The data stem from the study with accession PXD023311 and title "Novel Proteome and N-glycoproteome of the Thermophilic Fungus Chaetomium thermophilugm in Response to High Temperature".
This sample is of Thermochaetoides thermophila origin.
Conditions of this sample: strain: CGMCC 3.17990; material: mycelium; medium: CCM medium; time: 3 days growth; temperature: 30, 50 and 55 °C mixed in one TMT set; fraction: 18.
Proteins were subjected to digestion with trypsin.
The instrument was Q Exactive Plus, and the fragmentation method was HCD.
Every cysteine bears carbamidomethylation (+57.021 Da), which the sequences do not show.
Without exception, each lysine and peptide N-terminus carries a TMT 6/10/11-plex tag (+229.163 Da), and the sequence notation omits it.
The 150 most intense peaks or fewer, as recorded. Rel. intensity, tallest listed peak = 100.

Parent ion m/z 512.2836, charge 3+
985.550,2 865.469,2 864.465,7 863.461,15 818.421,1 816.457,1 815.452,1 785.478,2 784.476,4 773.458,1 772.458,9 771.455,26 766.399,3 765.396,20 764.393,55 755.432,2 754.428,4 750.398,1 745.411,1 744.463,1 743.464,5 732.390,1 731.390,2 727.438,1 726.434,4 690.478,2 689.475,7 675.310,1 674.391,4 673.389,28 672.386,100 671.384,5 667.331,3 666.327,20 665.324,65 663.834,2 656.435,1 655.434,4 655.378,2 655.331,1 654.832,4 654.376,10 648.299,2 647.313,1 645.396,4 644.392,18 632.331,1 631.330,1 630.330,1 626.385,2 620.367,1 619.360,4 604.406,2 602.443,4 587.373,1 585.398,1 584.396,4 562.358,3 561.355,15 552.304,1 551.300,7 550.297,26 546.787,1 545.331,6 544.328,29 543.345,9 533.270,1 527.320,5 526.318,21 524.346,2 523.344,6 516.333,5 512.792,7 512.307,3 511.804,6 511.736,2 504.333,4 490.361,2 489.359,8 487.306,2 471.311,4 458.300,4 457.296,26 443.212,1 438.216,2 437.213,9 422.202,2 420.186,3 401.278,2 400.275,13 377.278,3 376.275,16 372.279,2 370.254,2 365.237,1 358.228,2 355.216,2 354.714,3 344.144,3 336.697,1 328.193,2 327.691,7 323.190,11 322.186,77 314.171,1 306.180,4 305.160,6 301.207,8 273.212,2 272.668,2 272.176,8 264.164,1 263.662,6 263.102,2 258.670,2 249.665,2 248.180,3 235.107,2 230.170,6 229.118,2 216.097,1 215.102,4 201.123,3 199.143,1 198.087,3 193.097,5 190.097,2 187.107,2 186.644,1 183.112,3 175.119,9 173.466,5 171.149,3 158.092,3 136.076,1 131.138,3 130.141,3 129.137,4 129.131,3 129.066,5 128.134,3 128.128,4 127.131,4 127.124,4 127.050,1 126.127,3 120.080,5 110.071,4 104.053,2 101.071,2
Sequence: AVGSQVVDIDFR
Probability correct: 99%
Precursor mass error: -4.2 ppm; Explained intensity: 76%; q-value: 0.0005; From protein: Crh-like protein (CTHT_0040700, G0SA20); Residues: 40-51; Precursor neutral mass: 1533.829 Da
Annotation: 175.119 [y1]; 322.186 [y2]; 437.213 [y3]; 550.297 [y4]; 665.324 [y5]; 764.393 [y6]; 863.461 [y7]; 301.207 [b1]; 400.275 [b2]; 457.296 [b3]; 544.328 [b4]; 672.386 [b5]; 771.455 [b6]; 985.550 [b8]; 158.092 [y1-NH3]; 305.160 [y2-NH3]; 420.186 [y3-NH3]; 533.270 [y4-NH3]; 647.313 [y5-H2O]; 648.299 [y5-NH3]; 526.318 [b4-H2O]; 654.376 [b5-H2O]; 754.428 [b6-NH3]; 273.212 [a1]; 372.279 [a2]; 516.333 [a4]; 644.392 [a5]; 743.464 [a6]; 171.149 [internal-VV-CO]; 187.107 [internal-VD-CO]; 198.087 [internal-SQ-H2O]; 199.143 [internal-VV]; 201.123 [internal-DI-CO]; 215.102 [internal-VD]; 216.097 [internal-SQ]; 229.118 [internal-DI]; 235.107 [internal-DF-CO]; 263.102 [internal-DF]; 314.171 [internal-VVD]; 344.144 [internal-DID]; 443.212 [internal-VDID]; 101.071 [Q immonium]; 120.080 [F immonium]; 230.170 [tag ion]; 126.127 [reporter]; 127.124 [reporter]; 127.131 [reporter]; 128.128 [reporter]; 128.134 [reporter]; 129.131 [reporter]; 129.137 [reporter]; 130.141 [reporter]; 131.138 [reporter]; 323.190 [y2 13C]; 401.278 [b2 13C]; 438.216 [y3 13C]; 458.300 [b3 13C]; 527.320 [b4-H2O 13C]; 545.331 [b4 13C]; 551.300 [y4 13C]; 552.304 [y4 13C2]; 645.396 [a5 13C]; 655.378 [b5-H2O 13C]; 666.327 [y5 13C]; 667.331 [y5 13C2]; 673.389 [b5 13C]; 674.391 [b5 13C2]; 744.463 [a6 13C]; 755.432 [b6-NH3 13C]; 765.396 [y6 13C]; 766.399 [y6 13C2]; 772.458 [b6 13C]; 773.458 [b6 13C2]; 864.465 [y7 13C]; 865.469 [y7 13C2]